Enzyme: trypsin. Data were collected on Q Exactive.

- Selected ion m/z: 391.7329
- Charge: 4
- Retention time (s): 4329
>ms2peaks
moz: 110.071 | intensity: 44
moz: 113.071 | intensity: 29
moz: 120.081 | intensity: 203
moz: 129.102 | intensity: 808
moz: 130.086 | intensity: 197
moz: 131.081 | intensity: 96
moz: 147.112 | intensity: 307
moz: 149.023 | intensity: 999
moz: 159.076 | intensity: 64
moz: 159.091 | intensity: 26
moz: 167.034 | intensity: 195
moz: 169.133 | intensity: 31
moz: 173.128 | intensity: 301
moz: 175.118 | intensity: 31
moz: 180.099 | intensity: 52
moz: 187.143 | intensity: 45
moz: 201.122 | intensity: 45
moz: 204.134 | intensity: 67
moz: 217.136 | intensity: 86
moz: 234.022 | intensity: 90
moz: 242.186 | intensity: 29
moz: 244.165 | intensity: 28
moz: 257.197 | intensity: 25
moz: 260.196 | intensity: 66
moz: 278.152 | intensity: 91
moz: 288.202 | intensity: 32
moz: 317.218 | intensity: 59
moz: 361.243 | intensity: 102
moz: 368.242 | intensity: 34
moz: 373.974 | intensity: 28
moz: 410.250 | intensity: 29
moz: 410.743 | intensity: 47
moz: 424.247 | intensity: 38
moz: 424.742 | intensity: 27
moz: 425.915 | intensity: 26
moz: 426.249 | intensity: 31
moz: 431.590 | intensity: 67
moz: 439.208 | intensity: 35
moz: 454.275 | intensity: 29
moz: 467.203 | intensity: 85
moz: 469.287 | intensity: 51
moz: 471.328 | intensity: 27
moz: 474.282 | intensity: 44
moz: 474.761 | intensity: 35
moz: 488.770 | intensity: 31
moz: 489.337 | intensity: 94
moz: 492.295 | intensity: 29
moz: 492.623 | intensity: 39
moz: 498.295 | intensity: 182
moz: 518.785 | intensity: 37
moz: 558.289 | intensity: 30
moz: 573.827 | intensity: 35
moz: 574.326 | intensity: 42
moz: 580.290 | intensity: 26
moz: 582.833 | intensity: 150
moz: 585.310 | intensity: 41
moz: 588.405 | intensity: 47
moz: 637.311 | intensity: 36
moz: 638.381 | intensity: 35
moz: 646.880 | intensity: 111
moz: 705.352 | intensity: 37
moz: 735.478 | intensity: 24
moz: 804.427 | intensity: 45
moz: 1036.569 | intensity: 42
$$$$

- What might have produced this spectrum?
  ASIKKGEDFVKTLK, 0.99

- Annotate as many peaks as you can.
  immonium F at 120.081 | y1-H2O at 129.102 | y1-NH3 at 130.086 | a2 at 131.081 | y1 at 147.112 | b2 at 159.076 | y2-H2O at 242.186 | a3 at 244.165 | y2 at 260.196 | y3 at 361.243 | y6++ at 368.242 | y13++++ at 373.974 | y11+++ at 431.590 | y12+++ at 469.287 | y4-H2O at 471.328 | y4 at 489.337 | y13+++ at 498.295 | y9++ at 518.785 | y10-H2O++ at 573.827 | y10-NH3++ at 574.326 | y10++ at 582.833 | y5 at 588.405 | y11++ at 646.880 | y6 at 735.478 | y9 at 1036.569